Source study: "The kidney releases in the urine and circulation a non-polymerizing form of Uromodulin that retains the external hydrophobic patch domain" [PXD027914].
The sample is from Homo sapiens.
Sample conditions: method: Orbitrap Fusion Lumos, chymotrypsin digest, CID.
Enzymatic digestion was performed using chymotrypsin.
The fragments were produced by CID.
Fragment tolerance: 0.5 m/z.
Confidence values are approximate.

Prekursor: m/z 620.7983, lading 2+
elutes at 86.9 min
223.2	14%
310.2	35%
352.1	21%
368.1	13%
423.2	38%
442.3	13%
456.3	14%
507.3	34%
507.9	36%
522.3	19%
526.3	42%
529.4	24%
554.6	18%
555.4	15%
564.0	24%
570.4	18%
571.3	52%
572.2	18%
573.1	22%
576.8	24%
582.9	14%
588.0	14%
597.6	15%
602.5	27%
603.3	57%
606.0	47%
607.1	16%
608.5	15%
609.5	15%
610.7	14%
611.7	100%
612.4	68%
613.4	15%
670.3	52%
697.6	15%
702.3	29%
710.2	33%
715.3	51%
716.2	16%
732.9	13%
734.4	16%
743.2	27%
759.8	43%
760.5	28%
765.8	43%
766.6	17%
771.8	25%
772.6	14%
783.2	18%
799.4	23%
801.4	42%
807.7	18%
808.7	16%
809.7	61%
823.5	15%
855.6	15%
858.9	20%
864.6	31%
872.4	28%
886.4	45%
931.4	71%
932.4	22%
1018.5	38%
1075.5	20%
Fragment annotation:
  223.2 y2 +GF
  310.2 y3 +S
  423.2 y4 +I
  526.3 y5 +C
  670.3 y7 +GS
  799.4 y8 +E
  886.4 y9 +S
  442.3 b4
  571.3 b5 +E
  715.3 b7 +GS
  931.4 b9 +CI
  1018.5 b10 +S
  1075.5 b11 +G
  611.7 precursor-H2O++
  572.2 b5 M+1
  716.2 b7 M+1
  932.4 b9 M+1
Interpretation: ILQSEGSCISGF
Estimated confidence: 99%
Modifications: none
Elemental formula: C53H85N13O19S
Calculated monoisotopic mass: 1239.5805 Da
Intensity explained: 36%
Residues the ladder does not order: I1-Q3, G6-S7